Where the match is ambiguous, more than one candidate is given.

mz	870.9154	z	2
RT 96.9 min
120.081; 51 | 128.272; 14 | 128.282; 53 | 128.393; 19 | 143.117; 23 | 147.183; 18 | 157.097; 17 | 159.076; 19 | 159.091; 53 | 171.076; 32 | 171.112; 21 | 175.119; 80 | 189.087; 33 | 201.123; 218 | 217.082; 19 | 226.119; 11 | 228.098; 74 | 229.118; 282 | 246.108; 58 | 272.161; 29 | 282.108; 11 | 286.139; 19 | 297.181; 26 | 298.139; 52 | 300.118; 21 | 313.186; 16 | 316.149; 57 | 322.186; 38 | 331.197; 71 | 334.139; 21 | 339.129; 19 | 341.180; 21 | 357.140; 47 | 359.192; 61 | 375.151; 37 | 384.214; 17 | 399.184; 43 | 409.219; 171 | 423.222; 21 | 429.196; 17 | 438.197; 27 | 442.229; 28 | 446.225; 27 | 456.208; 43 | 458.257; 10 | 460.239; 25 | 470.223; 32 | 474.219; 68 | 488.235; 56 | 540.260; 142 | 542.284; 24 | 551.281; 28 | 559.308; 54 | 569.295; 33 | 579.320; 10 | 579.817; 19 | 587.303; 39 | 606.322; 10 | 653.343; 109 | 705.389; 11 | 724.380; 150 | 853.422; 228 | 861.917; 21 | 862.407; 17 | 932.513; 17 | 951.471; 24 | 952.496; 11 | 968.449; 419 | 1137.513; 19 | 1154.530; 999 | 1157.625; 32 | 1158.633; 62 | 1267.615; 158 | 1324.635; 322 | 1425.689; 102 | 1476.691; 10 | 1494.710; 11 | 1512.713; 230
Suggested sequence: VESTGIWDEALMSFR 99%
Mass error: -1.5 ppm; Matched intensity: 84%; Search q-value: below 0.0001; Protein's organism: Paracoccus denitrificans; Neutral mass: 1739.816 Da
Peak identities:
- imm F, 120.081
- internal GI-28, 143.117
- internal TG, 159.076
- imm W, 159.091
- internal ST-18, 171.076
- internal GI, 171.112
- y_1, 175.119
- internal ST, 189.087
- a_2, 201.123
- internal ES, 217.082
- internal STG-18, 228.098
- b_2, 229.118
- internal STG, 246.108
- internal TGI, 272.161
- b_3-18, 298.139
- b_3, 316.149
- y_2, 322.186
- internal STGI, 359.192
- internal ESTG, 375.151
- b_4-18, 399.184
- y_3, 409.219
- internal DEAL, 429.196
- a_5, 446.225
- b_5-18, 456.208
- b_5, 474.219
- y_4, 540.260
- a_6, 559.308
- b_6-18, 569.295
- b_6, 587.303
- y_5, 653.343
- y_6, 724.380
- y_7, 853.422
- precursor-18^2, 861.917
- precursor-17^2, 862.407
- y_8, 968.449
- y_9, 1154.530
- y_10, 1267.615
- y_11, 1324.635
- y_12, 1425.689
- y_13-18, 1494.710
- y_13, 1512.713

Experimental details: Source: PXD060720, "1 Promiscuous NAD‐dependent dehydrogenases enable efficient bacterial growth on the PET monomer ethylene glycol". Organism of origin: Paracoccus denitrificans SD1. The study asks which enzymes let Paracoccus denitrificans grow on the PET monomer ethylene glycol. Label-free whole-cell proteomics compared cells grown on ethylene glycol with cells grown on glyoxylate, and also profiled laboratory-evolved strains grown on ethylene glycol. The sample: material: cells. Peptides were produced with trypsin as the protease. Recorded with HCD fragmentation (instrument: Orbitrap Exploris 480).